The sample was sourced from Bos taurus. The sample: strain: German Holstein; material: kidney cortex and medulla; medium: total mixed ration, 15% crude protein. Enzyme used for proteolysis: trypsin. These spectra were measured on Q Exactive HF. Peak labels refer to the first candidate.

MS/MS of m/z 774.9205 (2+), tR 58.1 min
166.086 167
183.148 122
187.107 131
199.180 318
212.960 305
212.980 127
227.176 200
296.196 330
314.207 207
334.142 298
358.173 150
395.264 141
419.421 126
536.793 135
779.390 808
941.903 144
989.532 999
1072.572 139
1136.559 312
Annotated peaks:
779.390 → y7
989.532 → y9
1136.559 → y10
227.176 → b2
314.207 → b3
296.196 → b3-H2O
395.264 → b4-H2O
199.180 → a2
187.107 → int(SV)
334.142 → int(SVM(+15.99))
Top hit: LLSVM(+15.99)PIPEGYSVK (90%)
Modifications: oxidation on M5
Formula: C71H117N15O21S
Precursor error: -0.3 ppm
Matched intensity: 73%
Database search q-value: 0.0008
Source protein: Adipose-secreted signaling protein (ADISSP, Q2KIM1)
Protein positions: 92-105
Taxon: Bos taurus
Precursor neutral mass: 1547.826 Da